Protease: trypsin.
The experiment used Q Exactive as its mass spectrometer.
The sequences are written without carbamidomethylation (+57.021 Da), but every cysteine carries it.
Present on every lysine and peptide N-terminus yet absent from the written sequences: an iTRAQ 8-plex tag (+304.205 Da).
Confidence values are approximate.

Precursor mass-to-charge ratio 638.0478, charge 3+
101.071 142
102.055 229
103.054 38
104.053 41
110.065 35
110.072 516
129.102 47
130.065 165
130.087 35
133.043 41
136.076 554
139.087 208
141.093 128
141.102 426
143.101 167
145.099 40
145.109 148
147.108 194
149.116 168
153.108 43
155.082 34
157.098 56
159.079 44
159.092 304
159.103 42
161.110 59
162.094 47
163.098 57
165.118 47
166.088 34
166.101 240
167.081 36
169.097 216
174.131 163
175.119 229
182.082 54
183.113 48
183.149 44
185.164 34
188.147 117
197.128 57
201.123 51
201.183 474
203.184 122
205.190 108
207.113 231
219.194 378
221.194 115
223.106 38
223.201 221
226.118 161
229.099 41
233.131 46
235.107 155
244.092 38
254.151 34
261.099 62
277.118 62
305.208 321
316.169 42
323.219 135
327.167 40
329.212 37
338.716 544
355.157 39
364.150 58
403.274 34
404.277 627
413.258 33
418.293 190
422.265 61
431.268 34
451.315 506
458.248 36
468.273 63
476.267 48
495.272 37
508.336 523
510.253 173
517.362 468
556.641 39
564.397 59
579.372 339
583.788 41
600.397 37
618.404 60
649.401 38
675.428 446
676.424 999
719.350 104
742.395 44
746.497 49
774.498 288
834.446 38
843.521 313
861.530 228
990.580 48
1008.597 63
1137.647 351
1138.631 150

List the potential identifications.
VLSGISFEVPAGK (confidence 0.99)

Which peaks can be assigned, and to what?
immonium E at 102.06 | internal-PAG at 226.12 | intact tag at 305.21 | y4++ at 338.72 | internal-SFE at 364.15 | b1 at 404.28 | y1 at 451.32 | y2 at 508.34 | b2 at 517.36 | y3 at 579.37 | y4 at 676.42 | b5 at 774.50 | b6-H2O at 843.52 | b6 at 861.53 | b7-H2O at 990.58 | b7 at 1008.60 | b8 at 1137.65 | y8 at 1138.63

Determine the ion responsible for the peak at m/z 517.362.
The identity of the m/z 517.362 peak is b2: the first 2 residues (VL), charge 1+.

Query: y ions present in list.
y1, y2, y3, y4 and y8.

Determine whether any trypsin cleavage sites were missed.
It has none.

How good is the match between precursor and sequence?
Computed m/z 638.0503, giving -3.9 ppm error.